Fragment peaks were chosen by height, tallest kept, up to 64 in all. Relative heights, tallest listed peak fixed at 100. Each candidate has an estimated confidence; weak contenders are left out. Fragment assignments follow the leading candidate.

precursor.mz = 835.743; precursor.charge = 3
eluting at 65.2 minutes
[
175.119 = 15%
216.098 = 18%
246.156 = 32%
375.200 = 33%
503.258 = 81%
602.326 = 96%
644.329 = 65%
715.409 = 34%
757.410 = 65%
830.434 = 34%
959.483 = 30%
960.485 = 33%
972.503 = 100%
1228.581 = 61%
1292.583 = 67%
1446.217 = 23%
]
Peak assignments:
y1 +R	175.12
y2 +A	246.16
y3 +E	375.20
y4 +Q	503.26
y5 +V	602.33
y6 +I	715.41
y7 +D	830.43
y8 +E	959.48
y11 +GEM[+15.9949]	1292.58
b5	644.33
b6 +I	757.41
b8 +SQ	972.50
y11-CH4SO	1228.58
internal SQ	216.10
y8 isotope	960.49
Likeliest peptide: [+57.0215]-KLETDISQIQGEM[+15.9949]EDIVQEAR (70%)
Measured neutral mass: 2504.207 Da

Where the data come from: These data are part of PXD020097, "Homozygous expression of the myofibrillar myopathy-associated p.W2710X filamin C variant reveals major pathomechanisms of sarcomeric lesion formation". The biological source of the sample is Mus musculus. Conditions of this sample: material: soleus muscle fiber sarcoplasm, laser-microdissected; extract: tryptic digest. Proteins were digested with trypsin. The measurements were made on Q Exactive.